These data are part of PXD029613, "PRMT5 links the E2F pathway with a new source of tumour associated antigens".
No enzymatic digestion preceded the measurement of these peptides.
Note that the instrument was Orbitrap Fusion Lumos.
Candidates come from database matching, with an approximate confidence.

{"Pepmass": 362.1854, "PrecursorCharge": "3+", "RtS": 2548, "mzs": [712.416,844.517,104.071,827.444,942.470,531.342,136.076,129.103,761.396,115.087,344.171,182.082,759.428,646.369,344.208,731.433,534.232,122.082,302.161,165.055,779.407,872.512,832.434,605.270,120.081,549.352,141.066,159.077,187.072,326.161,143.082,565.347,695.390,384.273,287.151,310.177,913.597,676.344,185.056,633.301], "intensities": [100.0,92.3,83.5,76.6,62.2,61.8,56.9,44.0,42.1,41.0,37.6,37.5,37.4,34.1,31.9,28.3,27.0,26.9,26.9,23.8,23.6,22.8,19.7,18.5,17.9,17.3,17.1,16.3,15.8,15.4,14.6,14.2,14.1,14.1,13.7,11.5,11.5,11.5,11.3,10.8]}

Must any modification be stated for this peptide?
None to report.

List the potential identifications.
{"AADDFRVKY": "confident, 99%"}

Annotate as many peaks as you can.
- 115.087: a2
- 120.081: imm(F)
- 136.076: imm(Y)
- 143.082: b2
- 182.082: y1
- 310.177: y2
- 384.273: int RVK
- 531.342: int FRVK
- 534.232: int DDFR
- 565.347: y4
- 695.390: y5-17
- 712.416: y5
- 827.444: y6
- 942.470: y7

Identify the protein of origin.
Keratin, type I cytoskeletal 18 (KRT18, P05783), residues 160 to 168.

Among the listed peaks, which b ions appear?
b2.

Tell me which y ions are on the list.
y1, y2, y4, y5, y6 and y7.

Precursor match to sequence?
Calculated m/z: 362.1856; error: -0.5 ppm.